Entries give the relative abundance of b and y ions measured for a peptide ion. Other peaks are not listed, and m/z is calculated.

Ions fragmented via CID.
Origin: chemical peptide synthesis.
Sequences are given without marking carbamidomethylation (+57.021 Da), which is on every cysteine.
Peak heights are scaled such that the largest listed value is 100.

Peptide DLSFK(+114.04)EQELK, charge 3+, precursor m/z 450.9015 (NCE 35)
147.113 = 2 [y1]
229.118 = 19 [b2]
260.197 = 5 [y2]
316.150 = 3 [b3]
353.182 = 3 [b5^2+]
389.239 = 4 [y3]
417.703 = 4 [b6^2+]
444.743 = 17 [y6^2+]
481.733 = 1 [b7^2+]
517.298 = 5 [y4]
518.277 = 13 [y7^2+]
546.254 = 2 [b8^2+]
561.793 = 100 [y8^2+]
602.796 = 3 [b9^2+]
646.341 = 6 [y5]

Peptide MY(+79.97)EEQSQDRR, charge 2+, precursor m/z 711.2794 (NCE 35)
331.220 = 100 [y2]
375.077 = 36 [b2]
395.202 = 25 [y6^2+]
446.247 = 9 [y3]
459.723 = 45 [y7^2+]
504.120 = 27 [b3]
524.244 = 83 [y8^2+]
574.306 = 13 [y4]
624.224 = 7 [b9^2+]
633.163 = 56 [b4]
645.759 = 40 [y9^2+]
661.338 = 56 [y5]
761.221 = 36 [b5]
789.396 = 28 [y6]
848.253 = 9 [b6]
918.439 = 8 [y7]
976.312 = 4 [b7]
1047.481 = 1 [y8]
1091.339 = 47 [b8]
1247.440 = 13 [b9]
1290.511 = 2 [y9]

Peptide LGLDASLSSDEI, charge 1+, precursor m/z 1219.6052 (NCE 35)
399.224 = 3 [b4]
470.261 = 5 [b5]
550.235 = 5 [y5]
557.293 = 12 [b6]
663.320 = 9 [y6]
670.377 = 20 [b7]
750.352 = 13 [y7]
757.409 = 13 [b8]
821.389 = 8 [y8]
844.441 = 6 [b9]
936.416 = 2 [y9]
959.468 = 55 [b10]
1049.500 = 8 [y10]
1088.511 = 100 [b11]
1106.521 = 20 [y11]

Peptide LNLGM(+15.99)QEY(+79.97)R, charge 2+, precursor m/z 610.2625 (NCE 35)
175.119 = 1 [y1]
228.134 = 36 [b2]
341.218 = 11 [b3]
398.240 = 3 [b4]
411.646 = 3 [y5^2+]
418.149 = 27 [y2]
440.157 = 4 [y6^2+]
496.699 = 100 [y7^2+]
545.275 = 15 [b5]
547.191 = 19 [y3]
553.720 = 43 [y8^2+]
673.334 = 3 [b6]
675.250 = 6 [y4]
802.376 = 9 [b7]
822.285 = 17 [y5]
879.307 = 85 [y6]
992.391 = 45 [y7]
1045.406 = 3 [b8]
1106.434 = 1 [y8]

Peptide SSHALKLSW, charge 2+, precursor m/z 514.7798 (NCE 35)
205.097 = 18 [y1]
292.129 = 12 [y2]
312.130 = 7 [b3]
312.677 = 1 [b6^2+]
323.700 = 1 [y5^2+]
383.167 = 9 [b4]
405.213 = 2 [y3]
412.735 = 9 [b8^2+]
427.748 = 100 [y7^2+]
471.264 = 5 [y8^2+]
496.251 = 18 [b5]
533.308 = 5 [y4]
624.346 = 3 [b6]
646.392 = 14 [y5]
717.429 = 21 [y6]
737.430 = 11 [b7]
824.462 = 19 [b8]
854.488 = 1 [y7]

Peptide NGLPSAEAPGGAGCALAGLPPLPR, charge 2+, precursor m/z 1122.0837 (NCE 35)
385.256 = 2 [y3]
482.309 = 2 [y4]
540.278 = 2 [b6]
579.361 = 75 [y5]
669.320 = 2 [b7]
692.445 = 3 [y6]
740.357 = 8 [b8]
749.467 = 12 [y7]
752.409 = 4 [y16^2+]
820.504 = 8 [y8]
933.588 = 3 [y9]
980.009 = 100 [y21^2+]
1004.625 = 3 [y10]
1022.490 = 4 [b12]
1036.552 = 7 [y22^2+]
1065.062 = 4 [y23^2+]
1164.656 = 2 [y11]
1221.677 = 9 [y12]
1239.542 = 1 [b14]
1292.714 = 3 [y13]
1349.736 = 3 [y14]
1406.757 = 3 [y15]
1423.663 = 4 [b16]
1494.701 = 5 [b17]
1503.810 = 67 [y16]
1551.722 = 2 [b18]
1574.847 = 18 [y17]
1664.806 = 43 [b19]
1703.890 = 6 [y18]
1774.927 = 1 [y19]
1959.012 = 6 [y21]
1971.996 = 5 [b22]

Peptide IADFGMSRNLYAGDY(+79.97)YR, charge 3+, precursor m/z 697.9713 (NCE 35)
300.155 = 6 [b3]
338.182 = 1 [y2]
377.134 = 1 [y5^2+]
412.652 = 7 [y6^2+]
439.713 = 3 [b8^2+]
447.224 = 4 [b4]
494.184 = 10 [y7^2+]
496.735 = 10 [b9^2+]
504.245 = 4 [b5]
550.726 = 2 [y8^2+]
553.277 = 32 [b10^2+]
581.212 = 18 [y3]
607.748 = 3 [y9^2+]
634.808 = 27 [b11^2+]
635.286 = 34 [b6]
670.327 = 39 [b12^2+]
685.798 = 9 [y10^2+]
722.318 = 2 [b7]
729.314 = 17 [y11^2+]
753.260 = 73 [y5]
756.351 = 9 [b14^2+]
794.834 = 12 [y12^2+]
823.345 = 17 [y13^2+]
824.297 = 100 [y6]
878.419 = 2 [b8]
896.879 = 26 [y14^2+]
954.393 = 24 [y15^2+]
959.398 = 1 [b16^2+]
987.361 = 23 [y7]
989.911 = 8 [y16^2+]
992.462 = 5 [b9]
1100.445 = 1 [y8]
1105.546 = 9 [b10]
1214.488 = 2 [y9]
1268.609 = 3 [b11]